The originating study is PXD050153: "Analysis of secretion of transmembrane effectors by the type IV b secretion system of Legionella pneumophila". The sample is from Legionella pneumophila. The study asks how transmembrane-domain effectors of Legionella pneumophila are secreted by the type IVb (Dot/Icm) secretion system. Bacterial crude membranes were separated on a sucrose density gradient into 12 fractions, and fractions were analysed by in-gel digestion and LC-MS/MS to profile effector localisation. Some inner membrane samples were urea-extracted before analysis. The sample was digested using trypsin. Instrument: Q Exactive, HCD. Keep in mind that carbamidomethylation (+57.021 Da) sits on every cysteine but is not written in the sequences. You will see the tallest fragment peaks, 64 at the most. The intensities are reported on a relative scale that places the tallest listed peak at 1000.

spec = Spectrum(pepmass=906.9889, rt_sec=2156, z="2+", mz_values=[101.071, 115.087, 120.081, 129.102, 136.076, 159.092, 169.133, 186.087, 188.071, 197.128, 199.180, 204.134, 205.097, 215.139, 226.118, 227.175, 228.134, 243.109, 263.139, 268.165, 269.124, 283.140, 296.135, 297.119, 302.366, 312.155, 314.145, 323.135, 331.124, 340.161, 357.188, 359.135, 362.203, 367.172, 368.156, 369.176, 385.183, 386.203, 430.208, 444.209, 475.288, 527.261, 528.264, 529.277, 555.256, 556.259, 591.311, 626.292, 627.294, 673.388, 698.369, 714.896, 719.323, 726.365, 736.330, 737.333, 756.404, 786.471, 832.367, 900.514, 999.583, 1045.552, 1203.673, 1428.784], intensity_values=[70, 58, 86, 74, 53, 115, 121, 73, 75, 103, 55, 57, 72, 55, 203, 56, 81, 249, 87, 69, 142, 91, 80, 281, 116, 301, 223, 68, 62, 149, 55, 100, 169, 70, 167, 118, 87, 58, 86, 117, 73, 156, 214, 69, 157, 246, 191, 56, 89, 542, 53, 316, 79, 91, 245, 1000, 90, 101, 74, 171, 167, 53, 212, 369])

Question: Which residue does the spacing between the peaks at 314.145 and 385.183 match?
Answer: Measured gap 71.038 versus residue mass 71.037: a match to alanine (A).

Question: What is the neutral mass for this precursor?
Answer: It comes to 1811.963 Da, via (m/z − 1.00728) × 2.

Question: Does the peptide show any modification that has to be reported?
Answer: No modifications to list.

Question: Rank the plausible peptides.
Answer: ANGAAPQGFVNLPTLGTGK (high)

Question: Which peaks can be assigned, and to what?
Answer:
204.134 y2
362.203 y4
475.288 y5
673.388 y7
786.471 y8
900.514 y9
999.583 y10
1203.673 y12
1428.784 y14
714.896 y14++
186.087 b2
243.109 b3
314.145 b4
385.183 b5
129.102 y1-H2O
296.135 b4-H2O
297.119 b4-NH3
367.172 b5-H2O
368.156 b5-NH3
357.188 a5
283.140 int. PQG
430.208 int. PQGF
529.277 int. PQGFV
101.071 immonium Q
120.081 immonium F

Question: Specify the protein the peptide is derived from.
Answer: UPF0422 protein lpg2959 (lpg2959, Q5ZRC3), residues 499 to 517.

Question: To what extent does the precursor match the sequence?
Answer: m/z (calc) = 906.9838; error = +5.7 ppm.

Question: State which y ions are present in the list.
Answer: y2, y4, y5, y7, y8, y9, y10, y12 and y14.

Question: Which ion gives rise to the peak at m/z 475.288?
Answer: The annotation at m/z 475.288 is y5, which stands for the last 5 residues (LGTGK), charge 1+.